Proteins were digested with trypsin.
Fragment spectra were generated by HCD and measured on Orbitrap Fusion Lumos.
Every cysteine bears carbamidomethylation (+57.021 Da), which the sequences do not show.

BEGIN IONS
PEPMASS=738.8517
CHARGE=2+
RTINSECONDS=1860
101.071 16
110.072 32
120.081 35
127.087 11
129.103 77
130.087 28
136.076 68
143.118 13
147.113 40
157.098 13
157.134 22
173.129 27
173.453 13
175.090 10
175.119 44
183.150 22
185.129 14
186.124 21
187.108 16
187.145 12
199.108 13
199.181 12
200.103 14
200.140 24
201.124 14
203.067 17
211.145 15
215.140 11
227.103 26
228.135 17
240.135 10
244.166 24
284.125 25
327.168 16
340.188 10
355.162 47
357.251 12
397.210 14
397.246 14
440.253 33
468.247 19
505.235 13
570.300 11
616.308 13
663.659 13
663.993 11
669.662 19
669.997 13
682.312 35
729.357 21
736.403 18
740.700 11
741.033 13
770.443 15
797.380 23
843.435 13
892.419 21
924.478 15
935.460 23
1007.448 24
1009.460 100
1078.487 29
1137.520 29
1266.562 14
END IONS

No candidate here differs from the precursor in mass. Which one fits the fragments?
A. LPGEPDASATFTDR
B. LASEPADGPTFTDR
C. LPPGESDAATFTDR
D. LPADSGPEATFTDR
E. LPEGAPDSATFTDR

Choose E, LPEGAPDSATFTDR. b and y ions matched: 6 for A, 3 for B, 4 for C, 5 for D and 11 for E.

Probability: 0.99
Peak labels: 120.081 is Imm-F; 175.119 is y1; 183.150 is a2; 211.145 is b2; 284.125 is internal PEG; 340.188 is b3; 355.162 is internal PEGA; 397.210 is b4; 440.253 is a5; 468.247 is b5; 505.235 is y9 2+; 682.312 is y13 2+; 797.380 is y7; 1009.460 is y9; 1137.520 is y11; 1266.562 is y12